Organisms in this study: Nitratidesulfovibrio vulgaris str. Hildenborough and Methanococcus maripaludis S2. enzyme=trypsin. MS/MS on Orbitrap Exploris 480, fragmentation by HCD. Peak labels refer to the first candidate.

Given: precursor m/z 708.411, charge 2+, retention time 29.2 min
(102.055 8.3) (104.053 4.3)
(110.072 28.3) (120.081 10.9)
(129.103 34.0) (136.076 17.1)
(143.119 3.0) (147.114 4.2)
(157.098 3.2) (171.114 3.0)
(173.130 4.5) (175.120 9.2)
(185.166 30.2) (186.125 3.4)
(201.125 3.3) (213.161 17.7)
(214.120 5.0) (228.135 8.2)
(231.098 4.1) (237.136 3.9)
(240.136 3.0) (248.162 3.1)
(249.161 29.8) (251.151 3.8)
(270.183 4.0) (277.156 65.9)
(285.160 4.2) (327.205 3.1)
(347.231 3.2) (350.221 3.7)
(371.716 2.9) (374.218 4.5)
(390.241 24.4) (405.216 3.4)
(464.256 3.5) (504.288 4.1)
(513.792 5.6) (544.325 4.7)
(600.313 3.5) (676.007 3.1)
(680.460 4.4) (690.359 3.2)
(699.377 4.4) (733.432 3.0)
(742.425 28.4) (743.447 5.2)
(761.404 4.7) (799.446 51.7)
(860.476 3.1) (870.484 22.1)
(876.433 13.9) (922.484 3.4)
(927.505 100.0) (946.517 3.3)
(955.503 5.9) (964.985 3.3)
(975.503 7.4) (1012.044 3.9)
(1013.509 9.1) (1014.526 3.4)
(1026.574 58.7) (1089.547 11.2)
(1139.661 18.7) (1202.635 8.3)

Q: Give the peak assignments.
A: 129.103 = int(VG-28), 136.076 = Y immonium, 143.119 = int(GL-28), 157.098 = int(VG), 171.114 = int(GL), 175.120 = y1, 228.135 = int(VGA), 249.161 = a2, 270.183 = int(IVG), 277.156 = b2, 371.716 = y8^2+, 374.218 = y4, 390.241 = b3, 464.256 = y11^2+, 513.792 = y12^2+, 544.325 = y6, 742.425 = y8, 799.446 = y9, 870.484 = y10, 927.505 = y11, 1026.574 = y12, 1139.661 = y13

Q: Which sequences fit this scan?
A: YLIVGAGPTGLGAAR
Match confidence: confident
Looks chimeric with: LVLNVDDEGIVTK, charge 2, m/z 707.90; its peaks: 147.114 = y1, 213.161 = b2, 248.162 = y2, 347.231 = y3, 761.404 = y7, 876.433 = y8, 975.503 = y9, 1089.547 = y10, 1202.635 = y11